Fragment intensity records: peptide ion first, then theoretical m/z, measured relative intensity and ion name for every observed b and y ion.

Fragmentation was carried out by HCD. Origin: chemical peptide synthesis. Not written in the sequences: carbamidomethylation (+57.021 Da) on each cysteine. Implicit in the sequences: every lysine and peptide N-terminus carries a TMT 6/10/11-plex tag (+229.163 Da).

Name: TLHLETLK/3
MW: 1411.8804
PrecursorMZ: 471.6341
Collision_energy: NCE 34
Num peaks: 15
245.184 2 y2^2+
291.184 100 b3^2+
331.218 8 b1
347.726 22 b4^2+
376.276 40 y1
412.247 29 b5^2+
444.302 50 b2
462.771 8 b6^2+
485.300 1 y6^2+
489.360 21 y2
581.361 38 b3
590.407 33 y3
694.445 2 b4
719.450 21 y4
832.534 5 y5

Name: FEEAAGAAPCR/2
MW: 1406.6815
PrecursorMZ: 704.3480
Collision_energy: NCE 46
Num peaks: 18
175.119 100 y1
335.150 8 y2
377.239 59 b1
432.202 51 y3
503.239 24 y4
506.281 64 b2
574.277 10 y5
631.298 17 y6
635.324 92 b3
702.335 14 y7
706.361 75 b4
773.372 27 y8
777.398 42 b5
834.419 90 b6
902.415 14 y9
905.457 25 b7
976.494 3 b8
1031.458 8 y10

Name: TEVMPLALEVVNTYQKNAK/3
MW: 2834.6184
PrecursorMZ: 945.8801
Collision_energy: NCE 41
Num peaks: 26
331.218 18 b1
376.276 22 y1
447.313 13 y2
460.260 90 b2
523.840 3 y5^2+
559.329 86 b3
561.356 15 y3
605.371 5 y6^2+
655.895 4 y7^2+
690.369 100 b4
712.917 6 y8^2+
762.451 6 y9^2+
787.422 5 b5
811.985 3 y10^2+
900.506 22 b6
918.614 12 y4
971.543 31 b7
1046.672 7 y5
1073.635 2 y15^2+
1084.627 8 b8
1209.736 8 y6
1213.670 9 b9
1310.783 4 y7
1312.738 4 b10
1424.826 5 y8
1523.895 2 y9

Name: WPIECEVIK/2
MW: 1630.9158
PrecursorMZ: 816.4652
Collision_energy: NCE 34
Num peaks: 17
376.276 40 y1
416.250 100 b1
489.360 25 y2
513.302 3 b2
588.428 16 y3
608.844 11 y8^2+
626.386 8 b3
717.471 8 y4
755.429 10 b4
877.501 15 y5
915.460 3 b5
1006.544 13 y6
1044.502 9 b6
1119.628 3 y7
1143.571 7 b7
1216.681 56 y8
1256.655 4 b8

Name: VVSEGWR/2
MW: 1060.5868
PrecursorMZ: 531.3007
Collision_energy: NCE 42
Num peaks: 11
175.119 100 y1
329.239 61 b1
361.198 5 y2
418.220 57 y3
428.307 36 b2
515.339 26 b3
547.262 5 y4
634.294 12 y5
644.382 28 b4
701.403 46 b5
733.363 24 y6

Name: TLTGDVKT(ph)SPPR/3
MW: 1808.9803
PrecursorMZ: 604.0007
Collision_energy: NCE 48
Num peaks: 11
175.119 92 y1
272.172 17 y2
331.218 84 b1
369.224 56 y3
444.302 38 b2
456.257 33 y4
545.350 21 b3
587.366 12 b7^2+
602.371 14 b4
717.398 100 b5
816.466 11 b6

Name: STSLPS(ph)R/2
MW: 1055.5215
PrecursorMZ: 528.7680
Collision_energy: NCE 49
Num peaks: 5
175.119 70 y1
317.202 21 b1
418.250 32 b2
505.282 100 b3
618.366 24 b4

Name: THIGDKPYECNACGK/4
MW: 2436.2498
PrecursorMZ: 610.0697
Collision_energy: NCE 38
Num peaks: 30
217.152 2 y2^2+
234.642 9 b2^2+
291.184 4 b3^2+
297.168 16 y3^2+
319.695 6 b4^2+
331.218 10 b1
332.686 1 y4^2+
370.894 31 b6^3+
376.276 19 y1
377.208 18 b5^2+
403.245 11 b7^3+
433.297 100 y2
457.599 13 b8^3+
468.277 39 b2
500.613 24 b9^3+
553.957 9 b10^3+
555.837 61 b6^2+
581.361 5 b3
591.971 8 b11^3+
593.328 46 y3
604.364 2 b7^2+
615.650 6 b12^3+
664.365 11 y4
685.895 7 b8^2+
750.417 12 b9^2+
753.409 10 b5
778.408 2 y5
830.432 3 b10^2+
887.453 7 b11^2+
922.972 2 b12^2+

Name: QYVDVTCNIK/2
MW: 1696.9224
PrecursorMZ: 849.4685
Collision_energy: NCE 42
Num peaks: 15
358.229 100 b1
376.276 54 y1
489.360 16 y2
521.292 50 b2
603.403 11 y3
620.361 18 b3
735.387 82 b4
763.433 10 y4
834.456 15 b5
864.481 10 y5
935.504 7 b6
963.549 4 y6
1078.576 4 y7
1095.534 1 b7
1209.577 4 b8

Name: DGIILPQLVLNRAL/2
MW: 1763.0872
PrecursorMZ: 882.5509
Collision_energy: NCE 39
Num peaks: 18
132.102 4 y1
345.197 87 b1
359.240 9 y3
402.219 58 b2
473.283 11 y4
515.303 100 b3
586.367 9 y5
628.387 92 b4
685.436 12 y6
741.471 74 b5
781.485 6 b12^2+
798.520 7 y7
966.582 18 b7
1023.631 58 y9
1079.666 6 b8
1136.715 21 y10
1249.799 22 y11
1419.905 24 y13

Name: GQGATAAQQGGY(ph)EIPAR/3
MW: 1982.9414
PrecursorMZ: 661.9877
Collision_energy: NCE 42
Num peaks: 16
175.119 60 y1
246.156 7 y2
287.192 7 b1
343.209 100 y3
415.250 19 b2
456.293 28 y4
472.272 36 b3
543.309 49 b4
585.336 11 y5
644.357 59 b5
715.394 57 b6
786.431 34 b7
828.365 11 y6
885.387 13 y7
914.489 13 b8
942.408 43 y8